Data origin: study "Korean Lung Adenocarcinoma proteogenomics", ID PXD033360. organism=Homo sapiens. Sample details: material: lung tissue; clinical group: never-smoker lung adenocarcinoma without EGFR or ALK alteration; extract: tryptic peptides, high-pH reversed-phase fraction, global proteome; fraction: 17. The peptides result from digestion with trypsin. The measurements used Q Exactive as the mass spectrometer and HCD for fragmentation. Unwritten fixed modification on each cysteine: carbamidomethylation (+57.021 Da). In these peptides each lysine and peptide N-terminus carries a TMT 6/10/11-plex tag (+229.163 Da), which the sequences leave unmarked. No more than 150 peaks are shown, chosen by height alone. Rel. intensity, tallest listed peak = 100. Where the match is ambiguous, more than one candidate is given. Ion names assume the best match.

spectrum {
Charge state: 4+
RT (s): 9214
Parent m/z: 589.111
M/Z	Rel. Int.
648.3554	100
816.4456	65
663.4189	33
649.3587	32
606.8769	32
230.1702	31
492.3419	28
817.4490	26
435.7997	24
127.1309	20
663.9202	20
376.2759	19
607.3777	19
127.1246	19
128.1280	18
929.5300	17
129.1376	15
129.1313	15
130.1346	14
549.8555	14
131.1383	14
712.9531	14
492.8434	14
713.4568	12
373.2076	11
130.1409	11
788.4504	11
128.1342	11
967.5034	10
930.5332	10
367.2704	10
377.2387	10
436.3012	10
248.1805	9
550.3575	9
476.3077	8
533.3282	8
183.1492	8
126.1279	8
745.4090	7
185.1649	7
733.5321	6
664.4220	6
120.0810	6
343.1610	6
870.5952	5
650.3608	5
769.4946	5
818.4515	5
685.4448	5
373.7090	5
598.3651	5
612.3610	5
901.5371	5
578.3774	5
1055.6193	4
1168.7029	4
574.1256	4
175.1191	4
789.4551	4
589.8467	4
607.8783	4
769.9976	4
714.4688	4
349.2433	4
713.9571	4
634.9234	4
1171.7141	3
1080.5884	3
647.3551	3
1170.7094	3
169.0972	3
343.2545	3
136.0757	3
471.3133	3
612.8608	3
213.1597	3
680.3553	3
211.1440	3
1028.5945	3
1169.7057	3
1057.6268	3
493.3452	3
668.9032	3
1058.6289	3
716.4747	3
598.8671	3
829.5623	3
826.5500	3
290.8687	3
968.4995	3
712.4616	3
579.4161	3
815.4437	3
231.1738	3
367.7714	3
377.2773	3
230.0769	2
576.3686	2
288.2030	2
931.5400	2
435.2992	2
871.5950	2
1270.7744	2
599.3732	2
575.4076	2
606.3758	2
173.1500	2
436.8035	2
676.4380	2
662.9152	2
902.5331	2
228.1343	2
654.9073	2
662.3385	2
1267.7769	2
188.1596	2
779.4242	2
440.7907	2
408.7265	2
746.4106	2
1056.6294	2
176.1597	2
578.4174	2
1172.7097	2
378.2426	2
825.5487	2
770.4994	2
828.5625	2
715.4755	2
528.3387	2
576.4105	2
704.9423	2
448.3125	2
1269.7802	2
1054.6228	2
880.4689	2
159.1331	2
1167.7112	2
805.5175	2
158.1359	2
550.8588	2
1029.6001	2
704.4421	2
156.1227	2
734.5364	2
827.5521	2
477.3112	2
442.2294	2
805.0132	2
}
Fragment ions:
376.2759 → y1
733.5321 → y2
367.2704 → y2²⁺
870.5952 → y3
435.7997 → y3²⁺
290.8687 → y3³⁺
492.3419 → y4²⁺
549.8555 → y5²⁺
606.8769 → y6²⁺
663.4189 → y7²⁺
712.9531 → y8²⁺
769.4946 → y9²⁺
805.0132 → y10²⁺
377.2387 → b1
476.3077 → b2
533.3282 → b3
648.3554 → b4
745.4090 → b5
816.4456 → b6
929.5300 → b7
1028.5945 → b8
598.3651 → y6-NH3²⁺
654.9073 → y7-NH3²⁺
704.4421 → y8-NH3²⁺
349.2433 → a1
448.3125 → a2
788.4504 → a6
901.5371 → a7
169.0972 → int(PA)
185.1649 → int(LV-CO)
213.1597 → int(LV)
228.1343 → int(LN)
230.0769 → int(ND)
343.1610 → int(LND)
442.2294 → int(VLND)
120.0810 → imm(F)
230.1702 → intact tag
126.1279 → tag reporter
127.1246 → tag reporter
127.1309 → tag reporter
128.1280 → tag reporter
128.1342 → tag reporter
129.1313 → tag reporter
129.1376 → tag reporter
130.1346 → tag reporter
130.1409 → tag reporter
131.1383 → tag reporter
231.1738 → intact tag isotope
367.7714 → y2²⁺ isotope
377.2773 → y1 isotope
378.2426 → b1 isotope
436.3012 → y3²⁺ isotope
436.8035 → y3²⁺ 2nd isotope
477.3112 → b2 isotope
492.8434 → y4²⁺ isotope
493.3452 → y4²⁺ 2nd isotope
550.3575 → y5²⁺ isotope
550.8588 → y5²⁺ 2nd isotope
598.8671 → y6-NH3²⁺ isotope
599.3732 → y6-NH3²⁺ 2nd isotope
607.3777 → y6²⁺ isotope
607.8783 → y6²⁺ 2nd isotope
649.3587 → b4 isotope
650.3608 → b4 2nd isotope
663.9202 → y7²⁺ isotope
664.4220 → y7²⁺ 2nd isotope
704.9423 → y8-NH3²⁺ isotope
713.4568 → y8²⁺ isotope
713.9571 → y8²⁺ 2nd isotope
734.5364 → y2 isotope
746.4106 → b5 isotope
769.9976 → y9²⁺ isotope
770.4994 → y9²⁺ 2nd isotope
789.4551 → a6 isotope
805.5175 → y10²⁺ isotope
817.4490 → b6 isotope
818.4515 → b6 2nd isotope
871.5950 → y3 isotope
902.5331 → a7 isotope
930.5332 → b7 isotope
931.5400 → b7 2nd isotope
1029.6001 → b8 isotope
Candidates:
#1 FVGDPALVLNDIHKK, almost certain, 99%
Mods: only the fixed ones | Theoretical neutral mass: 2352.4138 Da | Cleavages seen: 14 of 14 | Neutral mass: 2352.415 Da